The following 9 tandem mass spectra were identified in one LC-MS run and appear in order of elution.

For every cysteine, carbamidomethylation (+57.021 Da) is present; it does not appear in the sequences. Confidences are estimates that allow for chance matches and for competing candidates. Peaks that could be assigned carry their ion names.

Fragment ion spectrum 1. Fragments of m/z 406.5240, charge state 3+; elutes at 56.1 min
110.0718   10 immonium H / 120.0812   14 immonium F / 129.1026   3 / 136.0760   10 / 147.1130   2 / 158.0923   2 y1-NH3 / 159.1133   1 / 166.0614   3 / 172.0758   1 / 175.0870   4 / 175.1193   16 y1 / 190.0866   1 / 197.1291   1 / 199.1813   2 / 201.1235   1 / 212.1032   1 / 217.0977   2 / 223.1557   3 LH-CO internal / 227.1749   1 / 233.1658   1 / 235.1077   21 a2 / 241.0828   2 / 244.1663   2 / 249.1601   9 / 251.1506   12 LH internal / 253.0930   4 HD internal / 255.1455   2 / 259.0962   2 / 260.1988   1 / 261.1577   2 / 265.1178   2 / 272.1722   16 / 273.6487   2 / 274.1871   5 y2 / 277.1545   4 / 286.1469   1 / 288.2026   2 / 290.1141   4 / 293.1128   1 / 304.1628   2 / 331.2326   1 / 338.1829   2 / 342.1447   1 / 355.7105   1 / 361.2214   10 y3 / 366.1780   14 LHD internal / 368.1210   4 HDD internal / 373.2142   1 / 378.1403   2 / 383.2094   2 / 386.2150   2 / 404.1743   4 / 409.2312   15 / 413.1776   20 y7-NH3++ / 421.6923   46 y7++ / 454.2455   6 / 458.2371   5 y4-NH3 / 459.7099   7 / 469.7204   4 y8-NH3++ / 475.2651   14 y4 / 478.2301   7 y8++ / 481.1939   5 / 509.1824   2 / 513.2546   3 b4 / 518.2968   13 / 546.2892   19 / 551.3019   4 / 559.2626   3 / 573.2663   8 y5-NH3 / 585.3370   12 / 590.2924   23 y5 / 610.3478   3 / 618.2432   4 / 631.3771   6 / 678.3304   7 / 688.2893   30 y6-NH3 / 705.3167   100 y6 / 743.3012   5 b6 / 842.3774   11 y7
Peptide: DFLHDDNSVR (99%)
Mods: none; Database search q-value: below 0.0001

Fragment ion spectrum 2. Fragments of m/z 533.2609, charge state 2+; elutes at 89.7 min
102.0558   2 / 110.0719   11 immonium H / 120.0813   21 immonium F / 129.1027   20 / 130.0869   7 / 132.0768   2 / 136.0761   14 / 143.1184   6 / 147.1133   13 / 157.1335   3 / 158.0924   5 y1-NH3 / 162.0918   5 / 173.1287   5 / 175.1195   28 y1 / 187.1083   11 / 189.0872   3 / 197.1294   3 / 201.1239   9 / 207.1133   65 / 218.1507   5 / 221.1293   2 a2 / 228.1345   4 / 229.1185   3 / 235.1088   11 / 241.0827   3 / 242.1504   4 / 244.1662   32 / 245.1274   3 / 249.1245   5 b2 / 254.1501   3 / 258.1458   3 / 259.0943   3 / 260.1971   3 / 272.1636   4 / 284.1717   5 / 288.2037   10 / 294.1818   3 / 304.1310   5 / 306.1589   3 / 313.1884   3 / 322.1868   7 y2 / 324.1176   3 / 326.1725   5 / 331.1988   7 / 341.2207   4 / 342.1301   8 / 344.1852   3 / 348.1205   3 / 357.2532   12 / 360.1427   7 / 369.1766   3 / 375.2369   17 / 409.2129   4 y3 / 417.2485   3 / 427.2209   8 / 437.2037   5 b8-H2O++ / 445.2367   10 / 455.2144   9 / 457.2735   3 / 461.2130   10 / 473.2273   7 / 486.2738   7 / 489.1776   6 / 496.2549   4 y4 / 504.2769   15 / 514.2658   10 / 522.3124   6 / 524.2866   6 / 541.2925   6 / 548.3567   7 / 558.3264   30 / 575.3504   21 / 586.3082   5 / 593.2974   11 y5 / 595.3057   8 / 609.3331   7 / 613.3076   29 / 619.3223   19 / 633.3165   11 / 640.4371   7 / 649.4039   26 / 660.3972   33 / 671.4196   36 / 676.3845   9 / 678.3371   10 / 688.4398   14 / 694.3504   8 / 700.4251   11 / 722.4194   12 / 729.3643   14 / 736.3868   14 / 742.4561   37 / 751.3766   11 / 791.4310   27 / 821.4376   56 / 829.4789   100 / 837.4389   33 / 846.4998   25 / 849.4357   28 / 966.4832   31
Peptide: TFSHPSSFR (85%)
Mods: none; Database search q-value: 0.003

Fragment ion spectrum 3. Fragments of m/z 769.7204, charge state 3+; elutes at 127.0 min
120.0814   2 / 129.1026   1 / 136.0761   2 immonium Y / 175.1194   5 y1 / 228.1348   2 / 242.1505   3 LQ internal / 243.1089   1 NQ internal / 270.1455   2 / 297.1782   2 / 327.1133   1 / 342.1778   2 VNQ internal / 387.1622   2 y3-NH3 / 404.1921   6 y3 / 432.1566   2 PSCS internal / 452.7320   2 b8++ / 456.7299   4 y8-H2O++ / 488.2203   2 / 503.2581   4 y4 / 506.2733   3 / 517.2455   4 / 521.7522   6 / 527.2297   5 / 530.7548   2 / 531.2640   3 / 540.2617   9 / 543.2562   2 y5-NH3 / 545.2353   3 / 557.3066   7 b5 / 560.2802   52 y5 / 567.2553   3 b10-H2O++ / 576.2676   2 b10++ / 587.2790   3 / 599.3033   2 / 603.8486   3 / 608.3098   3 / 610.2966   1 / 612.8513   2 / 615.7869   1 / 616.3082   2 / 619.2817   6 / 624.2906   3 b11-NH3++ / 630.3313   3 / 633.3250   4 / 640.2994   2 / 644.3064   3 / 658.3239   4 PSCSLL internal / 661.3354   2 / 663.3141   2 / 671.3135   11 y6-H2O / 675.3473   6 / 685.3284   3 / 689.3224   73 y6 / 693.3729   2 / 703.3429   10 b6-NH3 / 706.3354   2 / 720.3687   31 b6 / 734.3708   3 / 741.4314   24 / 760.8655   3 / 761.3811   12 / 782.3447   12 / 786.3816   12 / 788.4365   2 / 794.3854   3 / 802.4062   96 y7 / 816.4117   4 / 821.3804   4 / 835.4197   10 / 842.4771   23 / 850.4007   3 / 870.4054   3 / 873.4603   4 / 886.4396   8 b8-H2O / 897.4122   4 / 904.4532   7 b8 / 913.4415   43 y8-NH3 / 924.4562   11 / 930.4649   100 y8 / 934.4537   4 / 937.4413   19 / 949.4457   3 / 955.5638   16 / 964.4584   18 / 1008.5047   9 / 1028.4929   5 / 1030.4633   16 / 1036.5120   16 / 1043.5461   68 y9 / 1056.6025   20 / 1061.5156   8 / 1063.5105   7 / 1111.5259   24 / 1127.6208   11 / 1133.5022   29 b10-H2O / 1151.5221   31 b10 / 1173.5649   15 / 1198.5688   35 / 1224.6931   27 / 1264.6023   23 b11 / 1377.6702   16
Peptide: SKVNQYPSCSLLQLEGVNDR (99%)
Mods: only the fixed ones; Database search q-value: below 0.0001

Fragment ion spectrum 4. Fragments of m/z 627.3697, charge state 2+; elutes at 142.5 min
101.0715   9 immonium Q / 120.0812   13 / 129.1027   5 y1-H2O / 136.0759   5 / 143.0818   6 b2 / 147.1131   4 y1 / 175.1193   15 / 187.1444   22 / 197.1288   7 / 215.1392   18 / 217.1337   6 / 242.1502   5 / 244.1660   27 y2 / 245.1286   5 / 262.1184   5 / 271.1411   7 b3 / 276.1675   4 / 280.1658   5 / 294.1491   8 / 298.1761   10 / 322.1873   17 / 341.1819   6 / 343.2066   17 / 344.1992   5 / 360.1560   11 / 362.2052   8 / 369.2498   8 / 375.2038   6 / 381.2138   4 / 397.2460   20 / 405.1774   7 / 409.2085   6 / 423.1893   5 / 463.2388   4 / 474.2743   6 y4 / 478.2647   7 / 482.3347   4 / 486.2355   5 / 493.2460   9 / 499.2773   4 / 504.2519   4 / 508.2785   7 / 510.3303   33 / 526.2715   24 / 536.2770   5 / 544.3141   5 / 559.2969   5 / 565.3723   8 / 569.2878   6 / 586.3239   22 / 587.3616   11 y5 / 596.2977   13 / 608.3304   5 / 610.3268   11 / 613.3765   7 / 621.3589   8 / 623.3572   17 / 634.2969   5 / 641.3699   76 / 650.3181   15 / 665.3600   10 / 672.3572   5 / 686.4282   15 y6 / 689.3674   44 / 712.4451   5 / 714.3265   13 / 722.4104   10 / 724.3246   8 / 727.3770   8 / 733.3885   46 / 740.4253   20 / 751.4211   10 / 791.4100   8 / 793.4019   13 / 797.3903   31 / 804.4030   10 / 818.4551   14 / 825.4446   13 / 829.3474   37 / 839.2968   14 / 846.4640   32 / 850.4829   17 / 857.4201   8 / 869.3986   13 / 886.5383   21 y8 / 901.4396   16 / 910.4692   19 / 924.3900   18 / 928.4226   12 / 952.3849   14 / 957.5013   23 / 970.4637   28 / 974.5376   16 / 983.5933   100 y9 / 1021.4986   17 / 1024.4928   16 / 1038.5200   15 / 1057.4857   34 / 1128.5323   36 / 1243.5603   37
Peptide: AAQPSLVLMVPK (90%)
Mods: none; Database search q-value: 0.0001

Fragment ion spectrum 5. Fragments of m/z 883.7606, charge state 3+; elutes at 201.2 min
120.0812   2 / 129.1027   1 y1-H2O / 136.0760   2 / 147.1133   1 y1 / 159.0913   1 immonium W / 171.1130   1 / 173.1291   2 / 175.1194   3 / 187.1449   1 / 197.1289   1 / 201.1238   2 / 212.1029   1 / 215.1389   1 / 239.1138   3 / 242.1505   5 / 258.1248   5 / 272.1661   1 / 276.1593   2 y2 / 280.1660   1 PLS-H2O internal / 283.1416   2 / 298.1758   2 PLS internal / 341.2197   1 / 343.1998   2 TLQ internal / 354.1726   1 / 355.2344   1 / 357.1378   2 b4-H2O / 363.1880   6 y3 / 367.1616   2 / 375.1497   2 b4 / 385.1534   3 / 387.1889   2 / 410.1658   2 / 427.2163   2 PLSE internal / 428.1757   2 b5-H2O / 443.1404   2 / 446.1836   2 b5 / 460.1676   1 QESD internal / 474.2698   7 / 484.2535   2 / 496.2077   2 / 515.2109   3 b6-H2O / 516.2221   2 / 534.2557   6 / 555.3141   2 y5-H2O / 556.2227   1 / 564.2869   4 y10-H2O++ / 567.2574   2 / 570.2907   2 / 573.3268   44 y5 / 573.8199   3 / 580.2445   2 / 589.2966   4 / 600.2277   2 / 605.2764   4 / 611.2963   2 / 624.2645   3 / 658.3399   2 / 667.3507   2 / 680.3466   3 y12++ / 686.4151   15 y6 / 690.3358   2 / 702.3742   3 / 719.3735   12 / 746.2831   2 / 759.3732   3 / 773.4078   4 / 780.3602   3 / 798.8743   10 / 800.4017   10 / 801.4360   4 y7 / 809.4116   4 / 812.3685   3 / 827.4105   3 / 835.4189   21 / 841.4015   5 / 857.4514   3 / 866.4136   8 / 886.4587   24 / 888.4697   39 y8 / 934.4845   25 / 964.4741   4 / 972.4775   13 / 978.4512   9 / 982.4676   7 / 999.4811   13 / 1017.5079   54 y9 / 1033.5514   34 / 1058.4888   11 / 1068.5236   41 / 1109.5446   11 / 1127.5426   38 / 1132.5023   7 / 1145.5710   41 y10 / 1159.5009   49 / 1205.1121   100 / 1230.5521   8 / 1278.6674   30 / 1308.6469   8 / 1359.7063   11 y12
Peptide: GSETASNNEWTLTLQESDLPLSEK (99%)
Mods: none; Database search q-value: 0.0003

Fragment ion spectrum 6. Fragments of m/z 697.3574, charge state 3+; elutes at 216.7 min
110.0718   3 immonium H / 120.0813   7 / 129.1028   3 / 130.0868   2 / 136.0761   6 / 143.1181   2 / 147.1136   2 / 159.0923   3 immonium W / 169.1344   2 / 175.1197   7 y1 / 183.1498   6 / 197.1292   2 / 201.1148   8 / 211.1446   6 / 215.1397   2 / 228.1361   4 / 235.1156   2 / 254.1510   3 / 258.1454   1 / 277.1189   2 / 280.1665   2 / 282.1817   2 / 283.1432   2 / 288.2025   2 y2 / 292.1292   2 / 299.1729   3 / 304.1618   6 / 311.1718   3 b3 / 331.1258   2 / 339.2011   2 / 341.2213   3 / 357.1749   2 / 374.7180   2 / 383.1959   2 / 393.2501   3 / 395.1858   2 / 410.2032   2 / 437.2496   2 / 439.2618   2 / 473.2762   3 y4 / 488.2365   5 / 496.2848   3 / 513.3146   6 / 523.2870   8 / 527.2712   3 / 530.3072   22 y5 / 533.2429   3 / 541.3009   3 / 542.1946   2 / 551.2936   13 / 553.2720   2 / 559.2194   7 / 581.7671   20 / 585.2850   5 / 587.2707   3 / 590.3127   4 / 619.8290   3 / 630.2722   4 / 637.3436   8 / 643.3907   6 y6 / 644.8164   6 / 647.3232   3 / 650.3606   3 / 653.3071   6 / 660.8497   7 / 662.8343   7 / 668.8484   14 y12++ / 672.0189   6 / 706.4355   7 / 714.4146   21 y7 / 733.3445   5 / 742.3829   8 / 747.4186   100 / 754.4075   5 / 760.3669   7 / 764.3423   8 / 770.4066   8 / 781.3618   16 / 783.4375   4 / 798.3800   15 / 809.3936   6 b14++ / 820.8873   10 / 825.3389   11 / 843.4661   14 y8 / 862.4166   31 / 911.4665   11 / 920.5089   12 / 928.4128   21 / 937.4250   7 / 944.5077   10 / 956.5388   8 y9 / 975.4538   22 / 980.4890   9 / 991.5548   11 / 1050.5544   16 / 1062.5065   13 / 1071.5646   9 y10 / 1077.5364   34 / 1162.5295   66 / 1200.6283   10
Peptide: NPVEQWHQDLEAIGGQLR (90%)
Mods: none; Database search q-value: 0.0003

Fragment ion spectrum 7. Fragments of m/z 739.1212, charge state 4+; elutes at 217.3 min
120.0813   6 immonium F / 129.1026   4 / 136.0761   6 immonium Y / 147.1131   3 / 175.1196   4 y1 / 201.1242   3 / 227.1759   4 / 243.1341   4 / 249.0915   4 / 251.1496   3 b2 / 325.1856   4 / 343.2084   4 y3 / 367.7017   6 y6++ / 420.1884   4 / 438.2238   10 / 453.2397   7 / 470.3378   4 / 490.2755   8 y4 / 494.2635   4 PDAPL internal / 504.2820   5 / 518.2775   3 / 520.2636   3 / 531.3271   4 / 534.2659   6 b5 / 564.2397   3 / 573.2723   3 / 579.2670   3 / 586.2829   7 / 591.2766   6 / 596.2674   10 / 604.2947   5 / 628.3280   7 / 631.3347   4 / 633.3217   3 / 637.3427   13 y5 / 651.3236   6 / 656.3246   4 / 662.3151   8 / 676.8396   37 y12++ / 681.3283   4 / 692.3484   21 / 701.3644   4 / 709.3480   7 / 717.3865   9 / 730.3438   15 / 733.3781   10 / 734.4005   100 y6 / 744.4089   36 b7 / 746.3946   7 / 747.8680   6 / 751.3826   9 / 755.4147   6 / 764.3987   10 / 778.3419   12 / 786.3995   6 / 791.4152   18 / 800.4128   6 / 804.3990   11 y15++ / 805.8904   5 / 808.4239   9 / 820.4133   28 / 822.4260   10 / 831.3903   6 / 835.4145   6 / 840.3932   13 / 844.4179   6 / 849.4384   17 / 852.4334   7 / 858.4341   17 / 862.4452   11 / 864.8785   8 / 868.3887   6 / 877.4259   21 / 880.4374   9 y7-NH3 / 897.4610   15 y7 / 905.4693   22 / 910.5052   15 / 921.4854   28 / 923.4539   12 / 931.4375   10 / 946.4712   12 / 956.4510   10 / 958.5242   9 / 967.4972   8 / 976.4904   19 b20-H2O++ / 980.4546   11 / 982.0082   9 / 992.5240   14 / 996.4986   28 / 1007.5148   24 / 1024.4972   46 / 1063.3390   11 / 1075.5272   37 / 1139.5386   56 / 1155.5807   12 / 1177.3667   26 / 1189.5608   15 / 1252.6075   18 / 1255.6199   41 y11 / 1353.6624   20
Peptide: LHPDAPLPSSPFSPSAPPSSSYPFFPAR (90%)
Mods: none; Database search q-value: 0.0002

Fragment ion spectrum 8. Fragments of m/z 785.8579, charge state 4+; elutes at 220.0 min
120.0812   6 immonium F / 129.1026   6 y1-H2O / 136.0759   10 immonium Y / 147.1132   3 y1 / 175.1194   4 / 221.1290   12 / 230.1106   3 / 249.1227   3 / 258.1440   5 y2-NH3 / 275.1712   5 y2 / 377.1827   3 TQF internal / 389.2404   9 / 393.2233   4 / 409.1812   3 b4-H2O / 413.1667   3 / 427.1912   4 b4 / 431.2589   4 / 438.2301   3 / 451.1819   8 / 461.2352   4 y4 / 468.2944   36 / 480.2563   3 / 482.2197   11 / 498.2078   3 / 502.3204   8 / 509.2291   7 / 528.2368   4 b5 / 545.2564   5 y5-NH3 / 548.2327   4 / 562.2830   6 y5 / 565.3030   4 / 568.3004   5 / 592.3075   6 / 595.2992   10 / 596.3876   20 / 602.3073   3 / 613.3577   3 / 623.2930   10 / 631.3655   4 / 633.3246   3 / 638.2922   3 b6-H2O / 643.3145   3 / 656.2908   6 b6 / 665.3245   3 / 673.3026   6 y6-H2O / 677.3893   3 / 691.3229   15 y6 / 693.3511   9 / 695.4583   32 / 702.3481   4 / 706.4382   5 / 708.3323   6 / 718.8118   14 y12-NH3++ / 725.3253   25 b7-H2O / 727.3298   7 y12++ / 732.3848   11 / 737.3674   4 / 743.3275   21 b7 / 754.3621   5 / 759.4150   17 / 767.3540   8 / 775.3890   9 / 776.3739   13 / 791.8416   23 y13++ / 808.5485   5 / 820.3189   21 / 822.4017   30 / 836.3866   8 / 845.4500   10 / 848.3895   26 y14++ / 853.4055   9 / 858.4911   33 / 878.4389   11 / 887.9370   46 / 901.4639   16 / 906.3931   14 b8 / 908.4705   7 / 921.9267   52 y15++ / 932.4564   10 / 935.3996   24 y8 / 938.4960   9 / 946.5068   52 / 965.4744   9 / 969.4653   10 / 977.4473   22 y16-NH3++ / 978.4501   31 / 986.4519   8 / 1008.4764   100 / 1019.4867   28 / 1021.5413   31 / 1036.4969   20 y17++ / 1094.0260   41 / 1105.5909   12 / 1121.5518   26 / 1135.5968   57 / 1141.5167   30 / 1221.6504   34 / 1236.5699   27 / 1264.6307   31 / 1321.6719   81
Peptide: NPSQTQSYYTQFLEQFDKDEETGEQK (99%)
Mods: none; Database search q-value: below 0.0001
Likely co-fragmented peptide: TFGENYVQELLEK (2+, m/z 785.40): b2 249.1227, y3 389.2404, y4 502.3204, y5 631.3655, y7 858.4911, y9 1135.5968

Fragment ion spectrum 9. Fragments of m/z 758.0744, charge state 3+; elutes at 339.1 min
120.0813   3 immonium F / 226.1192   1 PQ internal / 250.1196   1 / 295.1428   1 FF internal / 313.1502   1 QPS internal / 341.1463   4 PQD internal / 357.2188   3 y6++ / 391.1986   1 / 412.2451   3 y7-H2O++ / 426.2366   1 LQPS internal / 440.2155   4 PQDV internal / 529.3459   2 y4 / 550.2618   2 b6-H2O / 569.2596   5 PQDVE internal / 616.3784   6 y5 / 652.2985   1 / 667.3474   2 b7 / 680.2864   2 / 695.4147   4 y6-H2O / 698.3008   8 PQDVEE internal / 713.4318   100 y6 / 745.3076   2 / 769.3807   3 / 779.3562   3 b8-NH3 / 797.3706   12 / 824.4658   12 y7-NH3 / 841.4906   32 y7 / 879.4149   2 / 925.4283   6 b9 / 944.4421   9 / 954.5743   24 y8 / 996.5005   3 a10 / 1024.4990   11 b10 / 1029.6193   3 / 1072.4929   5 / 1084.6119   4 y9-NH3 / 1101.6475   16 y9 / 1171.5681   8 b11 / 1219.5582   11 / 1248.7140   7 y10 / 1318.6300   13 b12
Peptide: GGLPQDVEEVFFLQPSQILR (90%)
Mods: none; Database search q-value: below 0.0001

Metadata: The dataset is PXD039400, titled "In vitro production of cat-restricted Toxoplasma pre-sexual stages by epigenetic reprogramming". Organisms in this study: Homo sapiens and Toxoplasma gondii RH. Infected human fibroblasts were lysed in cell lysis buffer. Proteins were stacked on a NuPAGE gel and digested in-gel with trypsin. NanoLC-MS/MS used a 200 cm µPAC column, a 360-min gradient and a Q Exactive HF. Sample details: strain: RH AP2XII-1 mAID / AP2XI-2 mAID; material: infected human foreskin fibroblast cells; genotype: AP2XII-1 and AP2XI-2 conditional double knockdown (auxin-inducible degron); treatment: indole-3-acetic acid (AP2 depletion); time: 48 h; medium: DMEM with 10% fetal bovine serum. Cleaved with trypsin. Mass spectrometer used: Q Exactive HF.